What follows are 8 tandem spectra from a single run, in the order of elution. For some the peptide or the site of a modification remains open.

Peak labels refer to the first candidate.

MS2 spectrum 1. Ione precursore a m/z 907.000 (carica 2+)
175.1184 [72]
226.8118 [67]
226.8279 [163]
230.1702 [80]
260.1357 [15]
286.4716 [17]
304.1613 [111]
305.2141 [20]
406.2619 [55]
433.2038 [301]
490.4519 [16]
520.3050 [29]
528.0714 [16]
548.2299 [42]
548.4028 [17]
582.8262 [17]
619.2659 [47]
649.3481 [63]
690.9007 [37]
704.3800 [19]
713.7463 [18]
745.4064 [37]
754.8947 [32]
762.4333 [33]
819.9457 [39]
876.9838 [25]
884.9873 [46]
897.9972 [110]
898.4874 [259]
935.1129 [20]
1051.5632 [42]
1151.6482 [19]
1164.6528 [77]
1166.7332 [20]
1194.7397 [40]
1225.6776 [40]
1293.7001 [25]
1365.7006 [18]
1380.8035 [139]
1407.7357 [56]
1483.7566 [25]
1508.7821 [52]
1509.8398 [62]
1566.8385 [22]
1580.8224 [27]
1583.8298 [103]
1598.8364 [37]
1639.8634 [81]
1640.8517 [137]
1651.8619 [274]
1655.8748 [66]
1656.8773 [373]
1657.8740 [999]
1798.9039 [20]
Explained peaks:
433.2038: y3
898.4874: prec-NH3++
1380.8035: b7
304.1613: y2
897.9972: prec-H2O++
1164.6528: y7
175.1184: y1
649.3481: b3
1509.8398: b8
1407.7357: y9
406.2619: b1
619.2659: y5
1051.5632: y6
548.2299: y4
1194.7397: b5
819.9457: b9++
745.4064: b4-NH3
690.9007: b7++
762.4333: b4
520.3050: b2
1293.7001: y8
1166.7332: a5
305.2141: whole tag
704.3800: y9++
582.8262: y7++
Top candidate: [TMTpro]-TNELK[TMTpro]ADEER
Confidence: 99%
Not ruled out: n/a

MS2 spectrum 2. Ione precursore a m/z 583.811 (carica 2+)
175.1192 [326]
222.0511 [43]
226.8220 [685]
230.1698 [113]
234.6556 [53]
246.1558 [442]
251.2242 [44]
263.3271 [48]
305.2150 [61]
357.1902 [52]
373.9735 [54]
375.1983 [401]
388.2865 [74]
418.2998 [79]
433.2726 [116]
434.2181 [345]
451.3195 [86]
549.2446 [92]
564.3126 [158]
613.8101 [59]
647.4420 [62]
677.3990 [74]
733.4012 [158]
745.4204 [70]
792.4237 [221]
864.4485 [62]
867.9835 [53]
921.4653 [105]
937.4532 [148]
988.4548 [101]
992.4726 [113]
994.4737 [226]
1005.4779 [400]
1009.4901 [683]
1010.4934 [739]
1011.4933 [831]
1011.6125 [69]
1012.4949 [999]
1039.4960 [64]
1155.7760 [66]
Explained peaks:
246.1558: y2
375.1983: y3
175.1192: y1
792.4237: b4
564.3126: b2
433.2726: b1
921.4653: b5
677.3990: b3
305.2150: whole tag
357.1902: y3-H2O
Top candidate: [TMTpro]-QMLDEAR
Confidence: 98%
Not ruled out: n/a

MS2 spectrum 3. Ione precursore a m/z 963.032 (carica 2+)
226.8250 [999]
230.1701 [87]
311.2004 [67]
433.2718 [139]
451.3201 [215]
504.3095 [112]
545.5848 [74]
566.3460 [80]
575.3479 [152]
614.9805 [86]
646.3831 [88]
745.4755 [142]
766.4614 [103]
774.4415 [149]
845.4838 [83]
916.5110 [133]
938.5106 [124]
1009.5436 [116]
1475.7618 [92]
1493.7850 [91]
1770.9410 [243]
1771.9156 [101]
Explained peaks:
451.3201: y1
575.3479: b3
774.4415: b5
433.2718: b1
916.5110: b7
938.5106: y6
1009.5436: y7
504.3095: b2
766.4614: y4
1475.7618: y13-NH3
646.3831: b4
845.4838: b6
566.3460: y2
Top candidate: [TMTpro]-QAAAQAAAGDSLDK[TMTpro]
Confidence: 99%
Not ruled out: n/a

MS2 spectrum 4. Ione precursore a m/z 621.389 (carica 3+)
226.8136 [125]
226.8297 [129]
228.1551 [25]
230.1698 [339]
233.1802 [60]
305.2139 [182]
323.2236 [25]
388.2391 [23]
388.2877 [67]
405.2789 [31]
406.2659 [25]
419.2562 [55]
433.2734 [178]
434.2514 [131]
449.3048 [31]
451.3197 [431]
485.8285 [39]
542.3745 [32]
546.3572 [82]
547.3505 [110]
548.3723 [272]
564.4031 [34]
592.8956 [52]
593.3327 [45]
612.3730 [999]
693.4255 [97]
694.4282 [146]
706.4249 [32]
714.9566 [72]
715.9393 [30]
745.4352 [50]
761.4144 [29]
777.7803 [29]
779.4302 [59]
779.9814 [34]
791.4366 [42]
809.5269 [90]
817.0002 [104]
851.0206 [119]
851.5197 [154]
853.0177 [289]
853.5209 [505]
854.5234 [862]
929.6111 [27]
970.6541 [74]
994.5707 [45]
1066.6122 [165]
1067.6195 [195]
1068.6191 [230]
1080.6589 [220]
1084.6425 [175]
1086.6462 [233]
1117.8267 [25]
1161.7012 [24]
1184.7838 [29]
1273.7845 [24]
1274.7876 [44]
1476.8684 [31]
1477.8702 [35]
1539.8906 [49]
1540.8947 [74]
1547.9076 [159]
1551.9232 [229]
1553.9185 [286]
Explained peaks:
451.3197: y1
305.2139: whole tag
434.2514: b1
970.6541: y3
714.9566: y7++
779.4302: b4
592.8956: y5++
485.8285: y3++
706.4249: b7++
542.3745: y4++
1184.7838: y5
761.4144: b4-H2O
406.2659: a1
Top candidate: [TMTpro]-ELMTISK[TMTpro]K[TMTpro]
Confidence: 90%
Not ruled out: n/a

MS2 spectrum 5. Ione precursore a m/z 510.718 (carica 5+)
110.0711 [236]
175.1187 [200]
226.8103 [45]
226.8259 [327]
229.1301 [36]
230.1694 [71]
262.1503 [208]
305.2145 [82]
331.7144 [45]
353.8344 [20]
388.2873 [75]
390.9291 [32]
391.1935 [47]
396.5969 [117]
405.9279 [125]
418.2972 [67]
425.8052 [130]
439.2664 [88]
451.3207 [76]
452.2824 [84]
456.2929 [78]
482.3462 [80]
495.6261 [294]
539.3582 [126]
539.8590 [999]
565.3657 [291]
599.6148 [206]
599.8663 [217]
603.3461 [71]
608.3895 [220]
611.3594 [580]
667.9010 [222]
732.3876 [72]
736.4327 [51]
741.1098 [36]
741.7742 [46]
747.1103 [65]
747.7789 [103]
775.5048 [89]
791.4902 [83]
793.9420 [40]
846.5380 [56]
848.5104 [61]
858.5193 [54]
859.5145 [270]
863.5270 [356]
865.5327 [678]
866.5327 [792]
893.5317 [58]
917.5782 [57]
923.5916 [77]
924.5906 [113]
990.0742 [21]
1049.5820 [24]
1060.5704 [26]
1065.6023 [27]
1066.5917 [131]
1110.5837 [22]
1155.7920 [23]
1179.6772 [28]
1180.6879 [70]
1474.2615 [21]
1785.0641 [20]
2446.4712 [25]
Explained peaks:
539.8590: b4++
611.3594: y8++
110.0711: immonium H
667.9010: y9++
608.3895: b5++
262.1503: y2
175.1187: y1
425.8052: b2++
405.9279: b5+++
305.2145: whole tag
482.3462: b3++
732.3876: y6
603.3461: y5
418.2972: b1
736.4327: y10++
391.1935: y3
793.9420: y11++
Top candidate: [TMTpro]-LK[TMTpro]LDHLGK[TMTpro]EVLESR
Confidence: 99%
Not ruled out: n/a

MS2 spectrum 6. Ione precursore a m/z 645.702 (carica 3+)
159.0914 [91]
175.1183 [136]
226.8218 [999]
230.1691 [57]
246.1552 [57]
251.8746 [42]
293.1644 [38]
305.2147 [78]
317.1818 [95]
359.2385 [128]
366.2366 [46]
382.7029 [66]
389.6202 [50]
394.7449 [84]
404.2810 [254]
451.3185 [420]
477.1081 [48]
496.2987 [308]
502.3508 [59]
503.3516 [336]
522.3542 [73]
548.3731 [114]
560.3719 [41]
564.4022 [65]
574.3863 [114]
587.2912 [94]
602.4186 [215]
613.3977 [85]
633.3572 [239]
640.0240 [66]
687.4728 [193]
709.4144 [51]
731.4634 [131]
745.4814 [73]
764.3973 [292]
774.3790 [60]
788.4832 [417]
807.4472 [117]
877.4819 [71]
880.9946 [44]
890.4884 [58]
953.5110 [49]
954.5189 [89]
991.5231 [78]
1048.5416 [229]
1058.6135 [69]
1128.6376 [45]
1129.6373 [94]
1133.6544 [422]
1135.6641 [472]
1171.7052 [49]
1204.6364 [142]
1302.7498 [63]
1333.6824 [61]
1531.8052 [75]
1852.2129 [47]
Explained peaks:
788.4832: b5
503.3516: b2
496.2987: y4
764.3973: y6
404.2810: b1
633.3572: y5
1048.5416: y9
602.4186: b3
1204.6364: y11
175.1183: y1
731.4634: b4
359.2385: y3
317.1818: y5++
991.5231: y8
305.2147: whole tag
1531.8052: y14
877.4819: y7
1058.6135: b8
382.7029: y6++
640.0240: prec-NH3+++
1302.7498: b10
1333.6824: y12
246.1552: y2
1171.7052: b9
880.9946: b14++
Top candidate: [TMTpro]-VVVEGVGNLMHHIAR
Confidence: 99%
Not ruled out: n/a

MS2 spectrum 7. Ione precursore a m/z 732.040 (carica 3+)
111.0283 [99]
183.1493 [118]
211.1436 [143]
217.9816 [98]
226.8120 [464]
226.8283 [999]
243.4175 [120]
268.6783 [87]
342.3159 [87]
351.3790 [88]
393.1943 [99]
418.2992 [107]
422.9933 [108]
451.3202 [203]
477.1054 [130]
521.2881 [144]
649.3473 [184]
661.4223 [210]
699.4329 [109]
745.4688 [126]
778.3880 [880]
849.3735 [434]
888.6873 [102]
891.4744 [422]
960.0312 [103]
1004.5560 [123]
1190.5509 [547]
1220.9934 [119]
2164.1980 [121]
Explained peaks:
778.3880: b4
1190.5509: y10
849.3735: y7
891.4744: b5
649.3473: b3
521.2881: b2
211.1436: internal IP
1004.5560: b6
183.1493: internal IP-CO
393.1943: y3
Top candidate: [TMTpro]-SEQEIIPLMPTEEMSR
Confidence: 70%
Not ruled out: [TMTpro]-SEQELIPIMPTEEMSR, probability 20%
The sequence fits with Ile and with Leu.

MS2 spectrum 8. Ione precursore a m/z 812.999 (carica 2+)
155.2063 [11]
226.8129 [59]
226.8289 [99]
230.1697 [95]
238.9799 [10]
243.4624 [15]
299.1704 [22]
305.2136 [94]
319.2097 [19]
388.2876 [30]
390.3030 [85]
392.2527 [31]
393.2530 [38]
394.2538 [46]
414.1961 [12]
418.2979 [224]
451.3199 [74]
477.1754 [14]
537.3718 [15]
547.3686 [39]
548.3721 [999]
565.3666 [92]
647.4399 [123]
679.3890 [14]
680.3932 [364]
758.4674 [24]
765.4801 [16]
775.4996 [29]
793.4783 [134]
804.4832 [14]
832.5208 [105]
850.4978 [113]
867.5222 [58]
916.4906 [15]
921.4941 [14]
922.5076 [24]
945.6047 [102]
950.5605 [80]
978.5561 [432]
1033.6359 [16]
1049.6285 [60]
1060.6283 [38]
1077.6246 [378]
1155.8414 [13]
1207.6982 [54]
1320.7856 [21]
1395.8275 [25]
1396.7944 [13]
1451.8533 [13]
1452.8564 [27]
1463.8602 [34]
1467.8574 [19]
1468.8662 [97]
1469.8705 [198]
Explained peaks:
548.3721: y2
978.5561: b6
1077.6246: b7
680.3932: b3
418.2979: b1
793.4783: b4
647.4399: y3
850.4978: b5
832.5208: y5
945.6047: y6
305.2136: whole tag
565.3666: b2
390.3030: a1
950.5605: a6
451.3199: y1
1049.6285: a7
1207.6982: y8
1060.6283: y7
775.4996: y4
758.4674: y4-NH3
299.1704: internal LGQ
765.4801: a4
537.3718: a2
804.4832: prec-NH3++
414.1961: internal DLGQ
Top candidate: [TMTpro]-LFDLGQVPK[TMTpro]
Confidence: 99%
Not ruled out: n/a

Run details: For digestion, trypsin was used. Data were collected on Orbitrap Fusion Lumos.